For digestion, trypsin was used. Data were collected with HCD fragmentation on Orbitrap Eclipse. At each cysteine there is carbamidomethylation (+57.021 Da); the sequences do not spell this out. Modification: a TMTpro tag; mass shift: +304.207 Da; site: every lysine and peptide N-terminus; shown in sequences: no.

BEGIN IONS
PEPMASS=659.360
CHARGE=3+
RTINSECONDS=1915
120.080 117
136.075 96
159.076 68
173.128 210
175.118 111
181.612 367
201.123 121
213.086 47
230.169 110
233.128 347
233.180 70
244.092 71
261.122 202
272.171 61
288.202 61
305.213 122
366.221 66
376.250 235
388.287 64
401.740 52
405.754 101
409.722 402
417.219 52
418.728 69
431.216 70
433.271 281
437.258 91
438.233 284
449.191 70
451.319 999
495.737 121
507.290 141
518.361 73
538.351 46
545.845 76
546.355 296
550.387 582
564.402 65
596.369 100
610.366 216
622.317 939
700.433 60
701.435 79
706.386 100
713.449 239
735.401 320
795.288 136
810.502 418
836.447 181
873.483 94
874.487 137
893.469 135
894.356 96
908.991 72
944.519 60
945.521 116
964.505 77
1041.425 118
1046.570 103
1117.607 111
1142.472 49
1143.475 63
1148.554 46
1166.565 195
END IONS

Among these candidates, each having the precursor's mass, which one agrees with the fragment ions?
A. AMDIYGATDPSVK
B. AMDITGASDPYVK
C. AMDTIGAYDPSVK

B

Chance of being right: 99%
Matched peaks: 451.32 = y1; 550.39 = y2; 713.45 = y3; 810.50 = y4; 405.75 = y4^2+; 376.25 = b1; 507.29 = b2; 622.32 = b3; 735.40 = b4; 836.45 = b5; 893.47 = b6; 964.51 = b7; 1166.57 = b9; 1148.55 = b9-H2O; 159.08 = int. TG; 213.09 = int. DP; 233.13 = int. PY-CO; 261.12 = int. PY; 136.08 = Imm-Y; 305.21 = whole tag